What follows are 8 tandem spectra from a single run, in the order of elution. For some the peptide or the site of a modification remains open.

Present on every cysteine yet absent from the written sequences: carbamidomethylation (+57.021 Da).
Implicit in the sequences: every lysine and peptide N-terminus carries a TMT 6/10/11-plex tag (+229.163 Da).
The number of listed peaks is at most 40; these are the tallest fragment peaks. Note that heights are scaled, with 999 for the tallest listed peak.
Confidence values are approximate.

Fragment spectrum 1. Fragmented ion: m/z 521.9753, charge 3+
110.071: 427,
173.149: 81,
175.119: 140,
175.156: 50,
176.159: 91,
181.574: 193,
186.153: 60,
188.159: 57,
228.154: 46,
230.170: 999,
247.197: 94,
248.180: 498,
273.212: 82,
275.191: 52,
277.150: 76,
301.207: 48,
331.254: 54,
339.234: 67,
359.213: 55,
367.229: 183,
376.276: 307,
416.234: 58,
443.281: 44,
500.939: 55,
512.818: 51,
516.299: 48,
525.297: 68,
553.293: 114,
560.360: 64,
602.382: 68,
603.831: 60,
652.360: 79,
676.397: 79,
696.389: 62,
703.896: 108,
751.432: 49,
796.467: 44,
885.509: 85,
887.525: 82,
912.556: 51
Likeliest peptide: EGHVVGHSRK (prob. 80%)
Precursor neutral mass: 1562.904 Da
Peak annotations: 110.071: immonium H, 230.170: intact tag, 277.150: b3++, 359.213: b1, 376.276: y1, 416.234: b2, 516.299: precursor-NH3+++, 525.297: a3, 553.293: b3, 602.382: y3-NH3, 652.360: b4, 751.432: b5, 796.467: y5-NH3, 912.556: y6

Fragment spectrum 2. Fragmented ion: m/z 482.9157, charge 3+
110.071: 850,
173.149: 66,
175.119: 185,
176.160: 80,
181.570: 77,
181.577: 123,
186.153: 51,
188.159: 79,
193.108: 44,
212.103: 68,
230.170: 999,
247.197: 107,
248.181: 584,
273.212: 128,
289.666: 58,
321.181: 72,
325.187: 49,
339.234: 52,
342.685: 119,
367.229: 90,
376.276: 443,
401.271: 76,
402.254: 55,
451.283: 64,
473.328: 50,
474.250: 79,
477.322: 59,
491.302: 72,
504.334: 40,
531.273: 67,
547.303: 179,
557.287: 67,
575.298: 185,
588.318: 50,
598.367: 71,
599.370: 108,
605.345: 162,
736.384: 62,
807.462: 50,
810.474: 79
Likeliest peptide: not identified
Precursor neutral mass: 1445.725 Da

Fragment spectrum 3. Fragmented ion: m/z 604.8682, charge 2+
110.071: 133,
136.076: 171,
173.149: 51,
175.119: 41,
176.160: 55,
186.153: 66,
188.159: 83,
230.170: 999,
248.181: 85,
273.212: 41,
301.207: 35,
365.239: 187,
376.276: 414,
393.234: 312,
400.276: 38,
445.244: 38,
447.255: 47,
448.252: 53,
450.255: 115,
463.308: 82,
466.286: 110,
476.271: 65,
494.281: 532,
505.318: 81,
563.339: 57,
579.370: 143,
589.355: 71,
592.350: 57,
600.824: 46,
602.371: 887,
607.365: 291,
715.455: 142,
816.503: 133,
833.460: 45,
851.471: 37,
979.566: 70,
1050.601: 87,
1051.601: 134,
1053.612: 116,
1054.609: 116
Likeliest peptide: YTLTRVAR (prob. 30%)
Precursor neutral mass: 1207.722 Da
Peak annotations: 136.076: immonium Y, 175.119: y1, 230.170: intact tag, 365.239: a1, 393.234: b1, 466.286: a2, 476.271: b2-H2O, 494.281: b2, 579.370: a3, 589.355: b3-H2O, 602.371: y5, 607.365: b3, 715.455: y6, 816.503: y7

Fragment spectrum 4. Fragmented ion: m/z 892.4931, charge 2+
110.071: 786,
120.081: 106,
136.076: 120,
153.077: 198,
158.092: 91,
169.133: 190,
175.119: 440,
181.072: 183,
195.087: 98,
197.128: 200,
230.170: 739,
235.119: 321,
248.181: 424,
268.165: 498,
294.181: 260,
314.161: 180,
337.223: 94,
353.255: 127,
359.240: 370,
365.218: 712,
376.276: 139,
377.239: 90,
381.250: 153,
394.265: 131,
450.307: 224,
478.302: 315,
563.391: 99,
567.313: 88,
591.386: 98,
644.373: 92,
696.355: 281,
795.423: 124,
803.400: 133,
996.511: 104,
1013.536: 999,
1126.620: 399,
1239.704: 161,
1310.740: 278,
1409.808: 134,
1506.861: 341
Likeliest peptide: no peptide assigned
Precursor neutral mass: 1782.972 Da

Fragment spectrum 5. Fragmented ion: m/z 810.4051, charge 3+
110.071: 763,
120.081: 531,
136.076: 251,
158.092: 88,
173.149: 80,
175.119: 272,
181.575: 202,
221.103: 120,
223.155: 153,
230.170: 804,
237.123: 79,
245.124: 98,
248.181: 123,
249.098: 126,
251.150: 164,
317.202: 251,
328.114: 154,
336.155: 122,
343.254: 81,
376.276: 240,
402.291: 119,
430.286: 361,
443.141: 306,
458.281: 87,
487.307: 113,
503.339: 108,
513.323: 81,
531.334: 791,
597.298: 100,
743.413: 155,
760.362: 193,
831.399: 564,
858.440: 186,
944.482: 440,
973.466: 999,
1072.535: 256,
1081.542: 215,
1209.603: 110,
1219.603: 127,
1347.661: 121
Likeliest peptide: SLTPDDDVFQHLAYTYASR via the M+1 peak (prob. 90%)
Chemical formula: C106[13C]4H163N26[15N]O35
Bonds covered: 14 of 18
Precursor neutral mass: 2428.193 Da (M+1 peak)
Order taken from the database: P4-D5, T15-S18
Peak annotations: 110.071: immonium H, 120.081: immonium F, 136.076: immonium Y, 158.092: y1-NH3, 175.119: y1, 223.155: internal HL-CO, 230.170: intact tag, 245.124: y2-NH3, 251.150: internal HL, 317.202: b1, 328.114: internal PDD, 336.155: internal AYT, 402.291: a2, 430.286: b2, 443.141: internal PDDD, 503.339: a3, 513.323: b3-H2O, 531.334: b3, 597.298: y5, 743.413: b5, 760.362: y6, 831.399: y7, 858.440: b6, 944.482: y8, 973.466: b7, 1072.535: b8, 1081.542: y9, 1209.603: y10, 1219.603: b9, 1347.661: b10

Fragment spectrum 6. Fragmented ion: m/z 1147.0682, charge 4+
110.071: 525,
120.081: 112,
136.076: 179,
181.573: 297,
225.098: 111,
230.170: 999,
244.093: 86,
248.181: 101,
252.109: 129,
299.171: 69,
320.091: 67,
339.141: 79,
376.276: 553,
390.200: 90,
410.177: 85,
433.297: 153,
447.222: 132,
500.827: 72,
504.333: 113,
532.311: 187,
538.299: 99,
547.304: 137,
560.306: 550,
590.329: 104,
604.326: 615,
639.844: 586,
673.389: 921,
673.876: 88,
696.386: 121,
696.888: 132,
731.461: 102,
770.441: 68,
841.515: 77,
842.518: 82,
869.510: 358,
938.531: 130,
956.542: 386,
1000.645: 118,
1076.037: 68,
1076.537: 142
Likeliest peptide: CGLLPVSHNALLVGDM(ox)AYYDFNGEMEQEADRINLQK (prob. 70%); alternatively CGLLPVSHNALLVGDMAYYDFNGEM(ox)EQEADRINLQK (prob. 15%)
From protein: Beta-adducin (Add2, Q9QYB8)
Precursor neutral mass: 4584.244 Da
Peak annotations under the best match: 110.071: immonium H, 120.081: immonium F, 136.076: immonium Y, 225.098: internal SH, 230.170: intact tag, 252.109: internal HN, 299.171: internal NAL, 320.091: internal GDM(ox), 339.141: internal SHN, 376.276: y1, 390.200: b1, 410.177: internal SHNA, 447.222: b2, 500.827: y6++, 504.333: y2, 532.311: a3, 538.299: b8-H2O++, 547.304: b8++, 560.306: b3, 604.326: b9++, 639.844: b10++, 673.389: b4, 696.386: b11++, 696.888: b11++ iso1, 731.461: y4, 770.441: b5, 841.515: a6, 842.518: a6 iso1, 869.510: b6, 938.531: b7-H2O, 956.542: b7, 1000.645: y6, 1076.037: y16++, 1076.537: y16++ iso1

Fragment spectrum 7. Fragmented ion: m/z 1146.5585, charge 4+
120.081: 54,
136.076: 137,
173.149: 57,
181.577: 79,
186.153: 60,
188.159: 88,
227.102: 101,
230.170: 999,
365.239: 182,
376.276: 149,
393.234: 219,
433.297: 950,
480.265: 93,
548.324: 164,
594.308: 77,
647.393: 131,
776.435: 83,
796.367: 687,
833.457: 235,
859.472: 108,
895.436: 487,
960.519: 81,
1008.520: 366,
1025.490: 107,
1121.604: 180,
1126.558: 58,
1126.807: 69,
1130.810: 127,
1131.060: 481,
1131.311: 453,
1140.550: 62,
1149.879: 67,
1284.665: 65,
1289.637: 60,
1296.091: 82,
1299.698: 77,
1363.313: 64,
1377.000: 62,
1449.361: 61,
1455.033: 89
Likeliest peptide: YSNSDVIIYVGCGERGNEMSEVLRDFPELTM(ox)EVDGK (prob. 85%)
Chemical formula: C191[13C]8H314N48[15N]2O67S3
Bonds covered: 13 of 35
From protein: V-type proton ATPase catalytic subunit A (Atp6v1a, P50516)
Precursor neutral mass: 4582.205 Da
Order taken from the database: S4-D5, V10-M31
Peak annotations: 120.081: immonium F, 136.076: immonium Y, 227.102: internal PE, 230.170: intact tag, 365.239: a1, 376.276: y1, 393.234: b1, 433.297: y2, 480.265: b2, 548.324: y3, 594.308: b3, 647.393: y4, 776.435: y5, 796.367: b5, 859.472: y6-CH4SO, 895.436: b6, 960.519: y7-CH4SO, 1008.520: b7, 1121.604: b8, 1284.665: b9, 1299.698: y10-CH4SO

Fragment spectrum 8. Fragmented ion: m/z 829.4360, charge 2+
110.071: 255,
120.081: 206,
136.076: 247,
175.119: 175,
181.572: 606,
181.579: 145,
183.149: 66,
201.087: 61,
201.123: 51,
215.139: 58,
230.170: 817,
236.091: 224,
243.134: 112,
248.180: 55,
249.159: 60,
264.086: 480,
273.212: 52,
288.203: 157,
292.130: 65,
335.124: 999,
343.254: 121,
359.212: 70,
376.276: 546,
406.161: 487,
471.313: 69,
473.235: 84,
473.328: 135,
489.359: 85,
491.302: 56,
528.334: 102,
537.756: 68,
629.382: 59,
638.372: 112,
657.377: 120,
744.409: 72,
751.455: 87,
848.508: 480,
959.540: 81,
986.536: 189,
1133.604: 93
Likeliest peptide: unassigned
Precursor neutral mass: 1656.857 Da

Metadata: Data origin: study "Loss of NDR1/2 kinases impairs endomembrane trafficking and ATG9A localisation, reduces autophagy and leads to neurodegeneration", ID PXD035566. Taxon: Mus musculus. The study asks how loss of the kinases NDR1 and NDR2 in neurons affects brain proteostasis, endocytosis and autophagy. Hippocampi from five neuron-specific Ndr1/2 double knockout mice and five control littermates at postnatal day 20 were TMT 10-plex labelled and analysed for total proteome and phosphoproteome. Only two runs are deposited: one high-pH fraction of the total proteome acquired with two fragmentation methods. Recorded for this sample: strain: C57BL/6J background; material: hippocampus; time: postnatal day 20; extract: total proteome (phospho-enrichment flow-through), high-pH reversed-phase fraction; tmt mix: 5 control and 5 Ndr1/2 double knockout hippocampi; fraction: high-pH fraction 4. The protease here was trypsin. Acquisition: HCD on Orbitrap Eclipse.